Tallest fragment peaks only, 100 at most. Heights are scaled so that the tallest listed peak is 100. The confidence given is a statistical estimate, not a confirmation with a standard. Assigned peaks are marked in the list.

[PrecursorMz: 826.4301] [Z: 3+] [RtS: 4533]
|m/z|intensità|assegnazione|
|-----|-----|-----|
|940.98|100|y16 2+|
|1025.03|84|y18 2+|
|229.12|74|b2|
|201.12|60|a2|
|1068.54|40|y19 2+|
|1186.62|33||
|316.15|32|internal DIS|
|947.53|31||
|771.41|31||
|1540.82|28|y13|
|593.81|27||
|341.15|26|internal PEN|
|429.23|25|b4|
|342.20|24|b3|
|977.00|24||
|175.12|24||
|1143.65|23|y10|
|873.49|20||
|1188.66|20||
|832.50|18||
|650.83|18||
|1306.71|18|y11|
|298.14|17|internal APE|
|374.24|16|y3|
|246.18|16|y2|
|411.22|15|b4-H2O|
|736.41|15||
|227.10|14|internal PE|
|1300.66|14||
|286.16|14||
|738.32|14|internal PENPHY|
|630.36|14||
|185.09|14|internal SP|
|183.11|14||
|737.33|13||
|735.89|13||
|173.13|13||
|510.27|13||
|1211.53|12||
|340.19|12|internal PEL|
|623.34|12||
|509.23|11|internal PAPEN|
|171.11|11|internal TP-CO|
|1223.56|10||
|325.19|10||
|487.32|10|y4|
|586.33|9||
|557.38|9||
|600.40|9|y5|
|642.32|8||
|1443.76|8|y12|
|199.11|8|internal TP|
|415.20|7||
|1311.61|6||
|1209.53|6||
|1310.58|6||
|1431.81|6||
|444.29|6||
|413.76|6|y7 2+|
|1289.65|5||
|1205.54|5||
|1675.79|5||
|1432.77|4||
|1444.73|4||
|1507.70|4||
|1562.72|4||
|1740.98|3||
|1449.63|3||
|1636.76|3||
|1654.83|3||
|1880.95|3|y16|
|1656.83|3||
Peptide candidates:
#1 IDISPAPENPHYCLTPELLQVK (confident)
Modifications: none; Chemical formula: C112H177N27O34S; Theoretical neutral mass: 2476.2672 Da; Error: +0.5 ppm; Backbone bonds with an ion: 13 of 21; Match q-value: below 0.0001; Protein match: Dedicator of cytokinesis protein 7 (Dock7, Q8R1A4); Observed mass: 2476.268 Da; Order not fixed by the main ion series: I1-D2, P5-A6, P7-N9, C13-T15, P16-E17, V21-K22
Likely also present: VWEAHNPLVDKQIDQFLVVAR/3 at m/z 826.45, with y1 175.12, b2 286.16, b3 415.20, y4 444.29, y5 557.38, y7 832.50, y8 947.53

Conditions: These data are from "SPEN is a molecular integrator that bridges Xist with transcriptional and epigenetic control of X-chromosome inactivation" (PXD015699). Source species: Mus musculus. Sample details: material: nuclear extract; extract: GFP-trap immunoprecipitate. Cleaved with trypsin. The measurements used Q Exactive HF-X as the mass spectrometer and HCD for fragmentation.